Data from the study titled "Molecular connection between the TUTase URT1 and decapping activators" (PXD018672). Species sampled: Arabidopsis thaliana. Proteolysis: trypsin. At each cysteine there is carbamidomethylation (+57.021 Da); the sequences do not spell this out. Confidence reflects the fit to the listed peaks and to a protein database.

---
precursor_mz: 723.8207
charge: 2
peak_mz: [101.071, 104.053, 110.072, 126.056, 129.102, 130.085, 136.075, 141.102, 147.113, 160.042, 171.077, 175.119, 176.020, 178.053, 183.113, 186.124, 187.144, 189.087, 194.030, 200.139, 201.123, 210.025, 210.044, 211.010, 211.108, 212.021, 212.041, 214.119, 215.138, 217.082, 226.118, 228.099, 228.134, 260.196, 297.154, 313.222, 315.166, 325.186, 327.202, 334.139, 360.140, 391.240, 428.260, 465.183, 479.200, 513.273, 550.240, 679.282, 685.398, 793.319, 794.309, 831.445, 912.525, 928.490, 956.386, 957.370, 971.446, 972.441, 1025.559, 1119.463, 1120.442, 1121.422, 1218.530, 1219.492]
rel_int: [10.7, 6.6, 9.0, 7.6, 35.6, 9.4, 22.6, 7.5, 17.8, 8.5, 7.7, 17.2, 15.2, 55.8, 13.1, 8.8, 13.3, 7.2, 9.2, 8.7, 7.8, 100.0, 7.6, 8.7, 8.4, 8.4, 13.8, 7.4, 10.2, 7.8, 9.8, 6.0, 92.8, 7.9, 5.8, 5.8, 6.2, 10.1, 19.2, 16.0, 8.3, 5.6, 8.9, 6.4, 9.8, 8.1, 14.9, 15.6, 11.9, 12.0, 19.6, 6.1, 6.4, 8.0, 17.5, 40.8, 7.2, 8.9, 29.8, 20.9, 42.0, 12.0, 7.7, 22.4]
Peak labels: {"y1 +R": 175.119, "y4 +SCG": 479.200, "y5 +A": 550.240, "y6 +E": 679.282, "y7 +N[Deamidated]": 794.309, "y8 +Y": 957.370, "y9 +Y": 1120.442, "b2 +IN": 228.134, "b3 +V": 327.202, "b2-NH3": 211.108, "a2": 200.139, "imm Y": 136.075}
Best match: INVYYN[Deamidated]EASCGR
Posterior probability: 98%
Molecular formula: C61H91N17O22S | Intensity explained: 31% | Neutral mass: 1445.627 Da | Stretches of unproven order: I1-N2, S9-G11